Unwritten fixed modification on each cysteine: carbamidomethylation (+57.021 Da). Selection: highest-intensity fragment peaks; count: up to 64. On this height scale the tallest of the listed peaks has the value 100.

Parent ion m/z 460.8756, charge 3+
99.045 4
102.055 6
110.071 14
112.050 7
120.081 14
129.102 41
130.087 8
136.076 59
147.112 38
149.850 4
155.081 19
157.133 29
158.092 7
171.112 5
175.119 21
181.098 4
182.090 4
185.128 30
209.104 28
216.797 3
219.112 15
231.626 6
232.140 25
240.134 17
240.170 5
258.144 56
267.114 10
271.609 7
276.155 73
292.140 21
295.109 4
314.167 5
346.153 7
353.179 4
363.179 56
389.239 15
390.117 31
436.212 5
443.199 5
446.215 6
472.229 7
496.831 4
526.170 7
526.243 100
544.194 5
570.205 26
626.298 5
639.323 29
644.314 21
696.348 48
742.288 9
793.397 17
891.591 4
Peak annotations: immonium H 110.07 | immonium Y 136.08 | internal PG 155.08 | y1-NH3 158.09 | internal GI 171.11 | y1 175.12 | y3(2+) 182.09 | b2 209.10 | y2 232.14 | internal YM-CO 267.11 | b3-H3PO4 292.14 | internal YM 295.11 | y3-NH3 346.15 | internal PTPG 353.18 | y3 363.18 | b3 390.12 | y4 526.24 | b5-H2O 570.21 | y5 639.32 | b7-H3PO4 644.31 | y6 696.35 | b7 742.29 | y7 793.40
Best hit: AHT[Phospho]PTPGIYMGR
Assignment confidence: 98%
Modified residues: phosphorylation on T3
Chemical formula: C57H90N17O19PS
Monoisotopic mass: 1379.6057 Da
Bond coverage: 9 of 11

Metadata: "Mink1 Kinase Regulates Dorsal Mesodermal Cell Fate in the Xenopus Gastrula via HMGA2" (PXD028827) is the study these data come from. Species sampled: Xenopus tropicalis. Sample conditions: material: whole embryo lysate, soluble fraction; genotype: mink1 crispant; treatment: Cas9 with mink1 sgRNA injection; time: stage 12. Instrument for these spectra: LTQ Orbitrap Elite.